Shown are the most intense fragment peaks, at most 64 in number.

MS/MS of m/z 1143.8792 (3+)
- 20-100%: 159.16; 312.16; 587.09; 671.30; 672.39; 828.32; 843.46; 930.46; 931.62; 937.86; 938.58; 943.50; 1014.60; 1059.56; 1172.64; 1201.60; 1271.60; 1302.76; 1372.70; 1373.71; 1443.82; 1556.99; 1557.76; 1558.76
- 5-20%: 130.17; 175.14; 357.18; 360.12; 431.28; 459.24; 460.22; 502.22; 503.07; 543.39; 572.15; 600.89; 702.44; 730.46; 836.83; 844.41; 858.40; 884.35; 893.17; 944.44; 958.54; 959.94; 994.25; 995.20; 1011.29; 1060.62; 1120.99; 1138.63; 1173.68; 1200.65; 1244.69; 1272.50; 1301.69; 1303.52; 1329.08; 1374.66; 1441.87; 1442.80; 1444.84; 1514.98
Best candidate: TALDRGDVDAWAGLDPMMAAAEIESGDVLFHR (99%)
PTMs: none; Calculated monoisotopic mass: 3428.6129 Da; Matched intensity: 61%; Bond coverage: 19 of 31; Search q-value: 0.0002; Order taken from the database: T1-V8, G13-L14, P16-M17, M18-A19, G26-D27, V28-L29
Peak labels:
ion	m/z
W immonium	159.16
y1	175.14
y2	312.16
y3	459.24
y10(2+) or y16-H2O(3+)	587.09
b11(2+)	600.89
y5	671.30
b8	828.32
y7	843.46
y7 iso1	844.41
b17(2+)	893.17
y8	930.46
y8 iso1	931.62
y17(2+)	937.86
b9	943.50
b9 iso1	944.44
b18(2+) or y27(3+)	958.54
b19(2+)	994.25
b10	1014.60
y9	1059.56
y9 iso1	1060.62
b22-NH3(2+) or b22-H2O(2+)	1120.99
y10	1172.64
y10 iso1	1173.68
b11	1200.65
b12	1271.60
b12 iso1	1272.50
y11	1301.69
y12	1372.70
b14	1441.87
b14 iso1	1442.80
y13	1443.82
y13 iso1	1444.84

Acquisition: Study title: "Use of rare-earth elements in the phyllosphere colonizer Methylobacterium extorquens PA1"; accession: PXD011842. Species of origin: Methylorubrum extorquens PA1. Conditions of this sample: strain: PA1; material: bacterial cells. Enzyme: trypsin. Which instrument and fragmentation? Orbitrap Fusion and HCD. Fragment tolerance: 0.5 m/z.